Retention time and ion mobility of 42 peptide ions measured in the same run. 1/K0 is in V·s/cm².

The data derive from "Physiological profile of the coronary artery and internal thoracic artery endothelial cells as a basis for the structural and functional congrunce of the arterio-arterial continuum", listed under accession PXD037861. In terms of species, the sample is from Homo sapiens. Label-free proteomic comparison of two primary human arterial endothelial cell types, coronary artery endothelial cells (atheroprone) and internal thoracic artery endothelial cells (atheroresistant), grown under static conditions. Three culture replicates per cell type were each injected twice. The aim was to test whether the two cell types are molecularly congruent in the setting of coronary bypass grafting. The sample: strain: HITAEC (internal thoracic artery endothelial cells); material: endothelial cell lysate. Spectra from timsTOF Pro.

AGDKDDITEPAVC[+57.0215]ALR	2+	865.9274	19.2	1.096
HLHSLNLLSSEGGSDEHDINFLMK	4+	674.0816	29.4	1.003
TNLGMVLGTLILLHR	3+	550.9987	45.6	0.884
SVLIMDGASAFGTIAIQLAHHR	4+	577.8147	41.7	0.879
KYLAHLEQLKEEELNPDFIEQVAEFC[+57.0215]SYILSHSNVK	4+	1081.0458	45.4	1.202
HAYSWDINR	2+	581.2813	15.7	0.917
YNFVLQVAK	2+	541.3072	26.2	0.891
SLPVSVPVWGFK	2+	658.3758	36.3	0.981
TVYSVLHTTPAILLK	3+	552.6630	31.3	0.864
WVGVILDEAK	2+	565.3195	27.2	0.932
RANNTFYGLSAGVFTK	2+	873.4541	27.5	1.125
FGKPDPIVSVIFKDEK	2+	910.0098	28.9	1.160
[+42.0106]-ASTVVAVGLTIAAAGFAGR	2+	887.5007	47.9	1.236
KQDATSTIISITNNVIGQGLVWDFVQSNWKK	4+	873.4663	46.8	1.116
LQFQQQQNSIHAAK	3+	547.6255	13.0	0.857
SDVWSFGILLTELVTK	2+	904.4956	47.4	1.137
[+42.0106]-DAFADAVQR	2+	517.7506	12.3	0.858
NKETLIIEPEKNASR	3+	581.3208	13.1	0.901
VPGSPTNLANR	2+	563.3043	12.3	0.907
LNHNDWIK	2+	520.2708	12.6	0.892
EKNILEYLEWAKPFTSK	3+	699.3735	38.0	0.943
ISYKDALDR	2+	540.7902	15.1	0.912
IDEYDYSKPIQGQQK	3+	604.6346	14.6	0.902
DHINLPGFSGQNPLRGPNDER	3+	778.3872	26.1	0.920
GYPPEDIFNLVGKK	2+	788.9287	31.5	1.085
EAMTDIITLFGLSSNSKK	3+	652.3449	40.1	0.950
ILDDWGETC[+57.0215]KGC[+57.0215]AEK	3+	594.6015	16.9	0.890
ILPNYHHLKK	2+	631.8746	9.3	0.969
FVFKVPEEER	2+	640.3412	25.6	1.024
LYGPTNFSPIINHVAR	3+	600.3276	28.9	0.895
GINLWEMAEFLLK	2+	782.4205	47.4	1.102
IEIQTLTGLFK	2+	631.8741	36.9	0.961
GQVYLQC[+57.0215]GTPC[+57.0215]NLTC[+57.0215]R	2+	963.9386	20.5	1.152
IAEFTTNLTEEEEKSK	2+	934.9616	19.7	1.175
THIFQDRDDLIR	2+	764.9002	20.9	1.053
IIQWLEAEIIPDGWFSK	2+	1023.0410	46.5	1.218
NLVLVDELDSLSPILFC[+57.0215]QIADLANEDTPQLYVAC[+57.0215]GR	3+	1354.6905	47.5	1.256
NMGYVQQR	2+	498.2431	9.8	0.862
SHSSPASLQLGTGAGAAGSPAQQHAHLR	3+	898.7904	15.1	1.132
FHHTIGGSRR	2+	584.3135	6.0	0.934
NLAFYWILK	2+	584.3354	39.9	0.903
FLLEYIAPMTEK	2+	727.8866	36.3	1.027